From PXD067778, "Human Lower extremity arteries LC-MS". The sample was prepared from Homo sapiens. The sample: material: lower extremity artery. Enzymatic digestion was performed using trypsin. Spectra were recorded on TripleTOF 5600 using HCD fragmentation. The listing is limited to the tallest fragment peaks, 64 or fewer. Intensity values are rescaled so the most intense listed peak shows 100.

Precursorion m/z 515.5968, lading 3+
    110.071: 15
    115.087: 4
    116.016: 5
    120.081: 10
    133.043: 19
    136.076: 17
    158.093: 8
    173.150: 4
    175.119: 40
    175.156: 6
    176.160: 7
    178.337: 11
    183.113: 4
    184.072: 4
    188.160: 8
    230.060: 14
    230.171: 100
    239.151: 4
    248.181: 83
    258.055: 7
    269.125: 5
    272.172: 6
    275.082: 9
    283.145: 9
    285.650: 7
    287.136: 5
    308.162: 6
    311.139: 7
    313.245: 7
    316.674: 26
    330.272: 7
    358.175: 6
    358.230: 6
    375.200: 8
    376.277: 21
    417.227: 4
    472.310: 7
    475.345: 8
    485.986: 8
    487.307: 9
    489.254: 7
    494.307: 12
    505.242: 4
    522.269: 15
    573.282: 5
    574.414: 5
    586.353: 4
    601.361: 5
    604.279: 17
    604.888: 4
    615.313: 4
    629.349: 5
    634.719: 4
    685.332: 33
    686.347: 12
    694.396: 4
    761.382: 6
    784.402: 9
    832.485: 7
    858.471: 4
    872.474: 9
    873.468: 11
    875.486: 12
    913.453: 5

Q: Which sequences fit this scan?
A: C(cam)NK(tmt)EVYFAER
Probability: 0.99

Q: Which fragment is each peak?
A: imm. F = 120.081; a1 = 133.043; imm. Y = 136.076; y1-NH3 = 158.093; y1 = 175.119; tag ion = 230.171; b2-NH3 = 258.055; b2 = 275.082; y2-NH3 = 287.136; b3-NH3++ = 308.162; b3++ = 316.674; y3-NH3 = 358.175; y3 = 375.200; y4-NH3 = 505.242; y4 = 522.269; b3-NH3 = 615.313; y5 = 685.332; b4 = 761.382; y6 = 784.402; y7 = 913.453

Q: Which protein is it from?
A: Cysteine-rich protein 1 (CRIP1, P50238), residues 7 to 16.

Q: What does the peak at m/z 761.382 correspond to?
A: m/z 761.382 is b4: the first 4 residues (CNKE), charge 1+.

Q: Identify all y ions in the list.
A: y1, y3, y4, y5, y6 and y7.